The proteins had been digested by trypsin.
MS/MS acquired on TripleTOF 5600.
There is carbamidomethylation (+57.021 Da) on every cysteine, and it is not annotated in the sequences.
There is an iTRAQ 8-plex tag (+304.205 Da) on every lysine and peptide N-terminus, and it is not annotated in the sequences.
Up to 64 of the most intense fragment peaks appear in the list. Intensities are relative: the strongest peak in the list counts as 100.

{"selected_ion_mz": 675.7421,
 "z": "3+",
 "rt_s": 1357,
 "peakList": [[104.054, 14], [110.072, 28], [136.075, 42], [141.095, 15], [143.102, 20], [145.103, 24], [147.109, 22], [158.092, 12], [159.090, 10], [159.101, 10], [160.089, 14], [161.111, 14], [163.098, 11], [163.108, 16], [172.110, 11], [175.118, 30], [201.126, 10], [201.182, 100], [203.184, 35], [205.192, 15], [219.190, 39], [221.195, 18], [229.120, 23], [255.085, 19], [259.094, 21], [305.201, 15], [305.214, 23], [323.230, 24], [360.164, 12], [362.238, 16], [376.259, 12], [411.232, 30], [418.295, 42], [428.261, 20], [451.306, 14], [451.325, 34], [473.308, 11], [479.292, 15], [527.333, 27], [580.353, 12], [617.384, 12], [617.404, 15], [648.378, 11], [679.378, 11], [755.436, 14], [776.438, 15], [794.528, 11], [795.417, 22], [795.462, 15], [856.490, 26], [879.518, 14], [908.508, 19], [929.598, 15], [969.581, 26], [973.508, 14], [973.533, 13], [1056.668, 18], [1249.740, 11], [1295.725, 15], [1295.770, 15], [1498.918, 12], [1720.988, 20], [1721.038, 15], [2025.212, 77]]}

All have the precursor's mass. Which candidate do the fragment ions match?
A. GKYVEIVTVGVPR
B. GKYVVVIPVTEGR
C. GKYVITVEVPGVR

C; GKYVITVEVPGVR.

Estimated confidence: fairly confident
Fragment ions:
m/z 136.075: immonium Y
m/z 158.092: y1-NH3
m/z 175.118: y1
m/z 305.214: cleaved tag
m/z 362.238: b1
m/z 411.232: y4-NH3
m/z 428.261: y4
m/z 527.333: y5
m/z 755.436: y7
m/z 794.528: b2
m/z 856.490: y8
m/z 929.598: a3
m/z 969.581: y9
m/z 1056.668: b4
m/z 1498.918: b8